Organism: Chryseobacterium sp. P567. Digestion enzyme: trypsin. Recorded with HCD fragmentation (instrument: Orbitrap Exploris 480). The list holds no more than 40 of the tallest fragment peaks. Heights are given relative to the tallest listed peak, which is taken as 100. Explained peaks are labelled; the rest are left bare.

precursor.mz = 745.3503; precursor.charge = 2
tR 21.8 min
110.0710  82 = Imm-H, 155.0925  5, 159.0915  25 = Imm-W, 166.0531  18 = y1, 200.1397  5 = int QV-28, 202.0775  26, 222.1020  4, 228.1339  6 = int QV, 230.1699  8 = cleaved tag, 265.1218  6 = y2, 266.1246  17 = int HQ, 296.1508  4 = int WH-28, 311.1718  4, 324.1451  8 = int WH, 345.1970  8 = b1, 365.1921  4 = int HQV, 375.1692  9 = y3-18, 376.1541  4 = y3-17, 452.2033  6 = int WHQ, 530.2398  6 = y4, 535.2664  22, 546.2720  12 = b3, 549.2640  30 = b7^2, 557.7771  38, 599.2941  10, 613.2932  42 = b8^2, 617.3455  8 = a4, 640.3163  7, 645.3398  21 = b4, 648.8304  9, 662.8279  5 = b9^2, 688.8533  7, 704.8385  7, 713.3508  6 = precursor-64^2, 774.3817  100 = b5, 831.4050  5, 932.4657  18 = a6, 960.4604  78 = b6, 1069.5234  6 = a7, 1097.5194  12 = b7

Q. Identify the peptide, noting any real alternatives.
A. [TMT6plex]-DNSVEWHQVM[Oxidation]
Match probability: 99%